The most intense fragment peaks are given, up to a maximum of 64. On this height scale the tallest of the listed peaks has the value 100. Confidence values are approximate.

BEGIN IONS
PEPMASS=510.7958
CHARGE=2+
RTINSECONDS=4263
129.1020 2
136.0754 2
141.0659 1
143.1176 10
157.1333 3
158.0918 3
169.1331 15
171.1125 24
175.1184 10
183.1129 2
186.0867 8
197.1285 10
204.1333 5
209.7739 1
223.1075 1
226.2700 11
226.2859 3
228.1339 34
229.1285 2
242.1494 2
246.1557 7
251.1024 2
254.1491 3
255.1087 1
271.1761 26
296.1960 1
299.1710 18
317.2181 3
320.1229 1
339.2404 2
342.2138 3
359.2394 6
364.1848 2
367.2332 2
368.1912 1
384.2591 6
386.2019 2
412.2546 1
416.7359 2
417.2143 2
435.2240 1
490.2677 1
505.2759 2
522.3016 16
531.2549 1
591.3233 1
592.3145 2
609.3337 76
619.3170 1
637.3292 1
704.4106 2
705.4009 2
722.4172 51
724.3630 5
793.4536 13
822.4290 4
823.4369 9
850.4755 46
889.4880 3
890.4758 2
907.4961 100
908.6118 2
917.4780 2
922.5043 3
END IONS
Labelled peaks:
  136.0754 imm(Y)
  143.1176 a2
  158.0918 y1-NH3
  171.1125 b2
  175.1184 y1
  186.0867 int GGA
  223.1075 int SY-CO
  228.1339 b3
  229.1285 y2-NH3
  242.1494 int GAL
  246.1557 y2
  251.1024 int SY
  271.1761 a4
  299.1710 b4
  342.2138 y3-NH3
  359.2394 y3
  364.1848 int LSY
  384.2591 a5
  412.2546 b5
  416.7359 y8-H2O²⁺
  435.2240 int ALSY
  505.2759 y4-NH3
  522.3016 y4
  591.3233 y5-H2O
  609.3337 y5
  704.4106 y6-H2O
  722.4172 y6
  793.4536 y7
  850.4755 y8
  889.4880 y9-H2O
  890.4758 y9-NH3
  907.4961 y9
Suggested sequence: LGGALSYLAR (0.99)
Theoretical neutral mass: 1019.5764 Da
Cleavages seen: 9 of 9
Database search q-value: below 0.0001
From protein: Iron-sulfur cluster biosynthesis family (CHLRE_07g338350v5, A0A2K3DKE5)
Protein positions: 204-213

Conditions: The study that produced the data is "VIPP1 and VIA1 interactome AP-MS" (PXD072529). Organisms in this study: Synechocystis sp. PCC 6803 and Chlamydomonas reinhardtii. Digested with trypsin. Acquired with HCD fragmentation.